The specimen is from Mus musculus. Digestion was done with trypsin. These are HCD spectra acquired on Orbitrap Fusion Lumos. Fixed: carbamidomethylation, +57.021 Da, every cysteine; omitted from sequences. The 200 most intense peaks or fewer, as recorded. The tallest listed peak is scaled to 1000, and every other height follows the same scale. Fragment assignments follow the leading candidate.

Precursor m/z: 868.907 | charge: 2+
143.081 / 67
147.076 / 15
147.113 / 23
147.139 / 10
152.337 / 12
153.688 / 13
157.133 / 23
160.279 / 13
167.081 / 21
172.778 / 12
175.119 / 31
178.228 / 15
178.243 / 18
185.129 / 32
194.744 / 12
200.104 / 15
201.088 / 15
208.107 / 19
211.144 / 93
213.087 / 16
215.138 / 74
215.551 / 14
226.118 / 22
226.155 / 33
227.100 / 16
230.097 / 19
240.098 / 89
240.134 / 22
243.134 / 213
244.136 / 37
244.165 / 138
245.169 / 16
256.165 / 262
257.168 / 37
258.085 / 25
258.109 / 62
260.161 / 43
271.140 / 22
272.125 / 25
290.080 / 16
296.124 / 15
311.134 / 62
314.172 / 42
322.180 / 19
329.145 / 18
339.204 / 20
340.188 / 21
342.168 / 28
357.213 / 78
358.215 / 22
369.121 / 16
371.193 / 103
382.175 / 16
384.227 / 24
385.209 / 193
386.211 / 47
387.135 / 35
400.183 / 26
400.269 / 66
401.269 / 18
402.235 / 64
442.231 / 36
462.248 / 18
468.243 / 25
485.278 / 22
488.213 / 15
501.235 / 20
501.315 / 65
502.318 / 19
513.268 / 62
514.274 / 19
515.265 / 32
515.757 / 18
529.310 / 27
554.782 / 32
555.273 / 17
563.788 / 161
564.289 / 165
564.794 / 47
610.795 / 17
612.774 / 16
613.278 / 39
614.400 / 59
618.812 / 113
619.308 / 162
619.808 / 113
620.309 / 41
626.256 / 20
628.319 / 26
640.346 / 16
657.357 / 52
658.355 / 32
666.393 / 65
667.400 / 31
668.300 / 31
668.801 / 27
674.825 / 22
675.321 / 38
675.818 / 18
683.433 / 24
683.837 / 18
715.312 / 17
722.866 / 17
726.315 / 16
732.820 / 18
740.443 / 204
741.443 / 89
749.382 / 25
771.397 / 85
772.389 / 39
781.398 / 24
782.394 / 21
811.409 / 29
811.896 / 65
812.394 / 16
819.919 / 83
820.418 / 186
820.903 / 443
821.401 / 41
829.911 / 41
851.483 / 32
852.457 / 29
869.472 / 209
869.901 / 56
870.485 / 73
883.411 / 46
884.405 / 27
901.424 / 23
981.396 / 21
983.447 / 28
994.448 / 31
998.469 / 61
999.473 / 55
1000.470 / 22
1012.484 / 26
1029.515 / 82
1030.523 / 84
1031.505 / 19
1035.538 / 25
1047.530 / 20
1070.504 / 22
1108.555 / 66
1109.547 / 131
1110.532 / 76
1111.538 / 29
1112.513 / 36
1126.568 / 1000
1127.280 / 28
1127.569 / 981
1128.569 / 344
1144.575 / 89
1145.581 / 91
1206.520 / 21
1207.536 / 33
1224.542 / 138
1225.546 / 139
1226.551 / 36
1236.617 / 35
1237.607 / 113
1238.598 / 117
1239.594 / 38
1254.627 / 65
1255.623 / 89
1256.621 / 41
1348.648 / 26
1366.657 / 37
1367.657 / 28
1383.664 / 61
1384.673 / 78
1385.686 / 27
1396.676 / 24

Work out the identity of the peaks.
y(10)-H3PO4	1126.568
y(10)-H3PO4 13C	1127.569
y(10)-H3PO4 13C2	1128.569
b(3)	256.165
LE internal	243.134
y(7)-H3PO4	740.443
b(4)	385.209
y(7)-H2O	820.418
y(10)-H3PO4²⁺ 13C	564.289
y(10)-H3PO4²⁺	563.788
y(10) 13C	1225.546
y(2)	244.165
y(10)	1224.542
LEQ internal	371.193
y(7)-H3PO4 13C	741.443
y(11)-H3PO4 13C	1255.623
EQ-H2O internal	240.098
y(9)-H3PO4 13C	1030.523
precursor-H3PO4²⁺	819.919
y(9)-H3PO4	1029.515
y(12)-H3PO4 13C	1384.673
a(4)	357.213
LT internal	215.138
b(2)	143.081
y(3)	400.269
y(11)-H3PO4	1254.627
y(4)	501.315
EQ internal	258.109
b(5)	513.268
y(12)-H3PO4	1383.664
y(5)	614.400
b(4) 13C	386.211
y(10)-H3PO4²⁺ 13C2	564.794
ALE internal	314.172
y(11)-H3PO4 13C2	1256.621
LE internal 13C	244.136
b(3) 13C	257.168
ALEQ internal	442.231
y(10) 13C2	1226.551
PCE internal	387.135
y(2)-H2O	226.155
y(9)-H3PO4²⁺	515.265
AL internal	185.129
y(11)-NH3²⁺	668.300
y(11)-NH3²⁺ 13C	668.801
y(12)-H3PO4 13C2	1385.686
LEQP internal	468.243
y(6)	781.398
AL-CO internal	157.133
y(1)	147.113
QP internal	226.118
a(4) 13C	358.215
y(6) 13C	782.394
y(4) 13C	502.318
b(5) 13C	514.274
y(12)-NH3²⁺	732.820
y(3) 13C	401.269
y(10)²⁺	612.774
CE internal	290.080
PCE-H2O internal	369.121
y(2) 13C	245.169

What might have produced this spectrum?
AALEQPCEGS[Phospho]LTRPK, confident

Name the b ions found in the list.
b2, b3, b4 and b5.